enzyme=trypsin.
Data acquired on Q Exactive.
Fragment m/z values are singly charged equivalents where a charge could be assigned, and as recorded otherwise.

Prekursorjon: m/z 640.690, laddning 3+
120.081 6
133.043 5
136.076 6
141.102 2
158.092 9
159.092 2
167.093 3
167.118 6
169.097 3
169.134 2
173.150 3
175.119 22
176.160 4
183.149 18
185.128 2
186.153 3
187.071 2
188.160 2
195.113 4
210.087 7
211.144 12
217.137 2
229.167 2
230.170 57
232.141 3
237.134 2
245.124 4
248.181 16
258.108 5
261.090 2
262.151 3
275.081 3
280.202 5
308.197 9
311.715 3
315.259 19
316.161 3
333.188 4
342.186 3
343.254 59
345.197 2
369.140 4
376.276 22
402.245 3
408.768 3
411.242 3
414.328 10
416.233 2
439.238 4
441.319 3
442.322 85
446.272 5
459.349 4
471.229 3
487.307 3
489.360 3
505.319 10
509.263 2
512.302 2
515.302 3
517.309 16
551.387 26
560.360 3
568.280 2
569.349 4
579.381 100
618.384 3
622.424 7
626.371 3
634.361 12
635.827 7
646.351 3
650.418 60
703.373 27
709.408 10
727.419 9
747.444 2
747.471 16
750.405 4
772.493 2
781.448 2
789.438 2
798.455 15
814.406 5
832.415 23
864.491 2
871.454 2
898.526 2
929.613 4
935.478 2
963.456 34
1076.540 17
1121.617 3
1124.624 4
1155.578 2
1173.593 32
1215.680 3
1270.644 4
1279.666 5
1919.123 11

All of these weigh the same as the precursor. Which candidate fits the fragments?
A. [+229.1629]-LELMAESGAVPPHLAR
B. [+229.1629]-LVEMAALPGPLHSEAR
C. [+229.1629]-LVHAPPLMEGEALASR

C, [+229.1629]-LVHAPPLMEGEALASR. b and y ions matched to peaks: 2 for A, 3 for B and 18 for C.

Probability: 99%
Peak assignments: internal AP-CO 141.102 | y1-NH3 158.092 | internal PP-CO 167.118 | internal AP 169.097 | y1 175.119 | internal PL-CO 183.149 | internal AL 185.128 | internal EG 187.071 | internal PP 195.113 | internal PL 211.144 | cleaved tag 230.170 | internal VH 237.134 | y2-NH3 245.124 | internal GEA 258.108 | internal ME 261.090 | y2 262.151 | internal PPL 308.197 | a1 315.259 | y3-NH3 316.161 | y3 333.188 | internal PLM 342.186 | b1 343.254 | a2 414.328 | internal PPLM 439.238 | b2 442.322 | y4 446.272 | internal PLME 471.229 | y5 517.309 | a3 551.387 | internal PPLME 568.280 | b3 579.381 | a4 622.424 | y12²⁺ 635.827 | y6 646.351 | b4 650.418 | y7 703.373 | b5 747.471 | y8-H2O 814.406 | y8 832.415 | y9 963.456 | y10 1076.540 | y11-H2O 1155.578 | y11 1173.593 | y12 1270.644